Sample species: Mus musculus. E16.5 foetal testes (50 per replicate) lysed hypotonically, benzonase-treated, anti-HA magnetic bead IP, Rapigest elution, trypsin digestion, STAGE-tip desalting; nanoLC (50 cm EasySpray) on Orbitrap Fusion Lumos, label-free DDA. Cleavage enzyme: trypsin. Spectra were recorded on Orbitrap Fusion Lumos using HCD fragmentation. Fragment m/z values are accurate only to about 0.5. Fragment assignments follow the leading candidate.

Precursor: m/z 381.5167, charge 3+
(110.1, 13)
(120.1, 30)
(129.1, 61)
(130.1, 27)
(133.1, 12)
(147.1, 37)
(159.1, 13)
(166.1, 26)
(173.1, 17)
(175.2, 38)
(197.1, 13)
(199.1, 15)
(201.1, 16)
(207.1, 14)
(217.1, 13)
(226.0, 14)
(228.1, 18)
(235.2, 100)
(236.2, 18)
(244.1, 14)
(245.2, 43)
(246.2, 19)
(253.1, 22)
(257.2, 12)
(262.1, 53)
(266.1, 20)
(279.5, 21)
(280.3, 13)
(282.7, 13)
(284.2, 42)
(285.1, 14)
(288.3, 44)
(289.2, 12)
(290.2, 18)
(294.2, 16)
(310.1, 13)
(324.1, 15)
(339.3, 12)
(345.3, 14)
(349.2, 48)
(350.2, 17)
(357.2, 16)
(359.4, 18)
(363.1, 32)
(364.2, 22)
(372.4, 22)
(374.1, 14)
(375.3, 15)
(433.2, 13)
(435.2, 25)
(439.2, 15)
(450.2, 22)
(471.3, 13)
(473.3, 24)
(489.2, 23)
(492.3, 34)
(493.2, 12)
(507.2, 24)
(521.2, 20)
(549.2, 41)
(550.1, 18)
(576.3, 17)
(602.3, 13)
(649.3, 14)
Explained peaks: 120.1 (immonium F) | 129.1 (a1) | 175.2 (y1) | 244.1 (y2-H2O) | 245.2 (y2-NH3 or y5-H2O^2) | 262.1 (y2) | 288.3 (b2) | 349.2 (y3) | 435.2 (b3) | 450.2 (y4) | 492.3 (b4) | 493.2 (b4 iso1) | 507.2 (y5) | 549.2 (b5) | 550.1 (b5 iso1)
Rank 1: RMFGGSGTSSR [firm]
Formula: C45H75N17O16S
Precursor mass error: -1.4 ppm
Intensity explained: 35%
Cleavages seen: 9 of 10
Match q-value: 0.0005
Neutral mass: 1141.528 Da
Residues whose order the peaks leave open: R1-M2